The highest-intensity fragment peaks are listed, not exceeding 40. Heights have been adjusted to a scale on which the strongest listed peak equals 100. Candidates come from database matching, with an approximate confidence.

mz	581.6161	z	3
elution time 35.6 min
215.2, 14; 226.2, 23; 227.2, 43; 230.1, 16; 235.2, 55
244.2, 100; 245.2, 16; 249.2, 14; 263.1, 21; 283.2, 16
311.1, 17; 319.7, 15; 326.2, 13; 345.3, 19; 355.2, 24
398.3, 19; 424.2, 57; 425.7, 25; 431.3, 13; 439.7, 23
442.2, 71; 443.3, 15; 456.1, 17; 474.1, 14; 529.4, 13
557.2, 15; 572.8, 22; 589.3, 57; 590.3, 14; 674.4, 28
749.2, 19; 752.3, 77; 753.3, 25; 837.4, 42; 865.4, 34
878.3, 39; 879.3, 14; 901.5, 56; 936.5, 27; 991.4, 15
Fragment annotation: y2 +PK 244.2, y3 +T 345.3, y4 +P 442.2, y5 +F 589.3, y6 +Y 752.3, y7 +L 865.4, b2 +TK 230.1, b4 +ED 474.1, b5 2+ +M[+15.9949] 311.1, b6 +Q 749.2, b7 +E 878.3, b7 2+ 439.7, b8 +L 991.4, y2-H2O 226.2, y4-H2O or y7-H2O 2+ 424.2, y4 13C 443.3, y5 13C 590.3, y6 13C 753.3, b7 13C 879.3
Candidates:
- TKEDM[+15.9949]QELYFPTPK (secure)
Bond coverage: 10 of 13
Source protein: H2HPP isomerase (bacB, P39639)
Location: 3-16
Species: Bacillus subtilis
Precursor neutral mass: 1741.826 Da
Order not shown by the fragments: T1-K2, E3-D4, P13-K14

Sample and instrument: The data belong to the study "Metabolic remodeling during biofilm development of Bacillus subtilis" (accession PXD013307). The sample under study is from Bacillus subtilis subsp. subtilis NCIB 3610 = ATCC 6051 = DSM 10. Sample details: strain: NCIB 3610; material: pellicle biofilm cells; time: 32 h. Cleaved with trypsin. Spectra were acquired by HCD fragmentation. MS2 resolution: low (0.5 m/z tolerance).